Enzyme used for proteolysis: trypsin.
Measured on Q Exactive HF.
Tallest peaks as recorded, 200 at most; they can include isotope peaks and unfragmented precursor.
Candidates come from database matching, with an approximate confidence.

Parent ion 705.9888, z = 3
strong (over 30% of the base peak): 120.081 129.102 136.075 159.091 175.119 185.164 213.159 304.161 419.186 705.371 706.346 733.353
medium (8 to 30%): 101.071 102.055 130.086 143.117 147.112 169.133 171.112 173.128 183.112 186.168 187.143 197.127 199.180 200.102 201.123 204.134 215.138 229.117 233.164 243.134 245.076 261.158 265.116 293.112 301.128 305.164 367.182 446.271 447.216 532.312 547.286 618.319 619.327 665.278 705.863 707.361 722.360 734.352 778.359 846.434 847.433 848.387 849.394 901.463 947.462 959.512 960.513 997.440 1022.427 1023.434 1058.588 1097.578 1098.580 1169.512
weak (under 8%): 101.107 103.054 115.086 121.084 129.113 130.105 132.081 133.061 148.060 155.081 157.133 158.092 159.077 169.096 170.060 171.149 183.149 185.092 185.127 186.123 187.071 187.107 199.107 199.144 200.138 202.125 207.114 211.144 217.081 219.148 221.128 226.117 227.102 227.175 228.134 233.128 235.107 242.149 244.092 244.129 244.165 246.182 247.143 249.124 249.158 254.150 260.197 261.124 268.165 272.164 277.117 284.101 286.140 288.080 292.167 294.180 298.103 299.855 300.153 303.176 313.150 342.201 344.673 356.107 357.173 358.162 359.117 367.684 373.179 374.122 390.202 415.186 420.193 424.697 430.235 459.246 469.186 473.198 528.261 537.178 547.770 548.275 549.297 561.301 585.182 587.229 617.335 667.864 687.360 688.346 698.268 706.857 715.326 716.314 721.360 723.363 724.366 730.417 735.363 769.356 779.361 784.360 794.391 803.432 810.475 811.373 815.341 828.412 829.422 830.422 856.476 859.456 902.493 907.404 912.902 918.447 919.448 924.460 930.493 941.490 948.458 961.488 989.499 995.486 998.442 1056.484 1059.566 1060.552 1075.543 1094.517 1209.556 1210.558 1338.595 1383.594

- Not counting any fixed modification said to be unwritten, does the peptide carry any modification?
  Yes, the peptide is modified: deamidation on N14 and deamidation on Q15.

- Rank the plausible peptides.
  1. KYEEDIEDFVDWKN[Deamidated]Q[Deamidated]R: 0.99

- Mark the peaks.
  - 101.107: a1
- 102.055: imm(E)
- 120.081: imm(F)
- 121.084: imm(F) iso1
- 129.113: imm(R)
- 136.075: imm(Y)
- 158.092: y1-NH3
- 159.091: imm(W)
- 175.119: y1
- 292.167: b2
- 304.161: y2
- 305.164: y2 iso1
- 356.107: internal EED-H2O
- 358.162: internal EDI
- 367.182: y5++
- 367.684: y5++ iso1
- 374.122: internal EED
- 419.186: y3
- 420.193: y3 iso1
- 424.697: y6++
- 537.178: internal YEED
- 547.286: y4
- 547.770: y8++
- 548.275: y8++ iso1
- 665.278: b5
- 733.353: y5
- 734.352: y5 iso1
- 778.359: b6
- 779.361: b6 iso1
- 848.387: y6
- 849.394: y6 iso1
- 907.404: b7
- 912.902: y14++
- 947.462: y7
- 948.458: y7 iso1
- 1022.427: b8
- 1023.434: b8 iso1
- 1094.517: y8
- 1169.512: b9
- 1209.556: y9
- 1210.558: y9 iso1
- 1338.595: y10
- 1383.594: b11

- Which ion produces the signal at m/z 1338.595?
  m/z 1338.595 = y10; the last 10 residues (EDFVDWKNQR), charge 1+.